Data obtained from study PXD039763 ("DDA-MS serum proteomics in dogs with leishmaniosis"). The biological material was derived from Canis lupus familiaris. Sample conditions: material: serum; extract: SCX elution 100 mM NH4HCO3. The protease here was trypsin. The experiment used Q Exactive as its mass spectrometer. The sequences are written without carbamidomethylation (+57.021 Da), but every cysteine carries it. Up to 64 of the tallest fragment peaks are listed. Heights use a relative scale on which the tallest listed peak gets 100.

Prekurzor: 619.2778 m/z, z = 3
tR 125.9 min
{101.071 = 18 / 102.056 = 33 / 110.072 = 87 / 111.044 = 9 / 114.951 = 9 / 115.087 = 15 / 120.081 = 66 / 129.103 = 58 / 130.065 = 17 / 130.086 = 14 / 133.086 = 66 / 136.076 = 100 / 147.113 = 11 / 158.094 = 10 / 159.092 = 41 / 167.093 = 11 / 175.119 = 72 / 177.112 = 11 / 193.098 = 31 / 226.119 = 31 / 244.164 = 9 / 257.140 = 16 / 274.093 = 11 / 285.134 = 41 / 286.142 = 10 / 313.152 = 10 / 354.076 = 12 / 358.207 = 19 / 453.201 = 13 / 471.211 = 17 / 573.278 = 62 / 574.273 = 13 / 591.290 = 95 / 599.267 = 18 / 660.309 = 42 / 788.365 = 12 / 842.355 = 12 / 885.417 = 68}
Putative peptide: HFWQQDEPQSPWDR
Probability correct: 99%
Formula: C84H110N24O25 | Mass error: +2.2 ppm | Matched intensity: 56% | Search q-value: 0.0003 | Organism: Canis lupus | Stretches of unproven order: H1-F2, Q5-D6, P11-D13
Assignments:
ion	m/z
Imm-H	110.07
y1	175.12
y7	885.42
Imm-F	120.08
y4	573.28
y5	660.31
b2	285.13
Imm-W	159.09
Imm-E	102.06
int(PQ)	226.12
Imm-Q	101.07
b4	599.27
b3	471.21
a2	257.14
b3-H2O	453.20
b6	842.36
y6	788.37
int(PQS)	313.15
y1-NH3	158.09